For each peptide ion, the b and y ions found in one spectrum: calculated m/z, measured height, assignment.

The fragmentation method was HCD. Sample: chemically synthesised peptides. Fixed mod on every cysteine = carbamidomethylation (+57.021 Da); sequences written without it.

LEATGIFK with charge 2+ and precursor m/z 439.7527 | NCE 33
147.1128	180	y1
243.1339	470	b2
283.1708	20	y5 2+
294.1812	799	y2
314.1711	30	b3
407.2653	70	y3
464.2867	230	y4
472.2402	90	b5
565.3344	240	y5
636.3715	999	y6
765.4141	509	y7

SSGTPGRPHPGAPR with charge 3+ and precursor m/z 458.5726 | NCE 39
175.0713	140	b2
175.1190	80	y1
232.0928	20	b3
249.1452	250	y5 2+
272.1717	80	y2
343.2088	40	y3
366.2010	20	y7 2+
400.2303	220	y4
444.2516	20	y8 2+
472.7623	130	y9 2+
497.2831	430	y5
521.2887	999	y10 2+
571.8125	70	y11 2+
600.3232	360	y12 2+
634.3420	20	y6
643.3158	20	b7
643.8392	80	y13 2+
731.3947	390	y7
877.4275	30	b9

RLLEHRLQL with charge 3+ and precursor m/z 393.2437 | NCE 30
132.1019	210	y1
260.1605	40	y2
270.1924	370	b2
325.1927	260	b5 2+
333.7059	160	y5 2+
383.2765	500	b3
403.2432	999	b6 2+
459.7852	320	b7 2+
512.3191	649	b4
523.8145	669	b8 2+
529.3456	250	y4
649.3780	190	b5
666.4045	310	y5
795.4471	50	y6

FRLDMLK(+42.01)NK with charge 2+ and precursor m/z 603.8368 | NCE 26
147.1128	310	y1
261.1557	539	y2
304.1768	130	b2
431.2613	250	y3
473.7626	130	b7 2+
530.7841	50	b8 2+
532.2878	500	b4
544.3453	100	y4
663.3283	220	b5
675.3858	340	y5
776.4124	549	b6
790.4128	80	y6
903.4968	200	y7
946.5179	999	b7
1060.5608	539	b8